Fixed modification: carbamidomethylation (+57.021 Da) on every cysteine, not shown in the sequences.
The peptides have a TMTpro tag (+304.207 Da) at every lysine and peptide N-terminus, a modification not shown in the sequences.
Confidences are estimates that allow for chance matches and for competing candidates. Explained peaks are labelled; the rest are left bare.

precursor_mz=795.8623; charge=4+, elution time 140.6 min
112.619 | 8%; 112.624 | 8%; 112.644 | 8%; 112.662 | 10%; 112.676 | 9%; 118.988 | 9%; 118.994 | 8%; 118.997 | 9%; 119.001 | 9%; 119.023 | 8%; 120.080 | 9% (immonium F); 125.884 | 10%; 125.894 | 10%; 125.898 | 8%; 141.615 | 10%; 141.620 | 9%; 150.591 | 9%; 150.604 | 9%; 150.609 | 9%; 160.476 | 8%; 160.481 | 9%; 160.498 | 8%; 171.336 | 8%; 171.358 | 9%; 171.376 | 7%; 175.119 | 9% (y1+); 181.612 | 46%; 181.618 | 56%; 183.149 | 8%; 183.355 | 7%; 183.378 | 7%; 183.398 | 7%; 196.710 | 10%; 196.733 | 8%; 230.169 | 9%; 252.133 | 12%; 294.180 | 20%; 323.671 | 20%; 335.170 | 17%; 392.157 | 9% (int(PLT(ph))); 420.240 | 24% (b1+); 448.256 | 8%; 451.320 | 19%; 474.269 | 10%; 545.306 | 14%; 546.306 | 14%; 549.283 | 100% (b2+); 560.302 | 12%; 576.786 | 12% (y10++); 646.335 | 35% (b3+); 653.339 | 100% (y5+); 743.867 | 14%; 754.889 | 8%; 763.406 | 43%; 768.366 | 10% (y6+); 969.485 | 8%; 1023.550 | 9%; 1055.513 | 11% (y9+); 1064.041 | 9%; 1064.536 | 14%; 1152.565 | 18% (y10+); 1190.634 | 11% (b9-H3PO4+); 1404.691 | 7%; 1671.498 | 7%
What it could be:
1) DEPPPLS(ph)PAPLT(ph)PAT(ph)PSSLDPFFSR	fairly high
Chemical formula: C129[13C]7H210N29[15N]2O50P3
Calculated monoisotopic mass: 3179.4231 Da
Mass error: -1.0 ppm
Matched intensity: 36%
Bond coverage: 8 of 24
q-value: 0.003
Source protein: E3 ubiquitin-protein ligase HUWE1 (HUWE1, Q7Z6Z7)
Protein's organism: Homo sapiens

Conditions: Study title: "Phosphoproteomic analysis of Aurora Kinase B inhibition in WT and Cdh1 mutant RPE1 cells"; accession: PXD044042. The sample was prepared from Homo sapiens. Urea lysis, reduction/alkylation, LysC/trypsin digestion, TMT16 labelling, pooling, Fe-NTA phosphopeptide enrichment, StageTip desalting; hrMS2 on Orbitrap Eclipse (flow-through fractionated by basic reverse phase for RTS-SPS-MS3). Sample details: strain: RPE1; material: cells; tmt mix: wild type and Cdh1 mutant, barasertib and untreated. Digestion of the proteins employed trypsin. Acquired on Orbitrap Eclipse with HCD.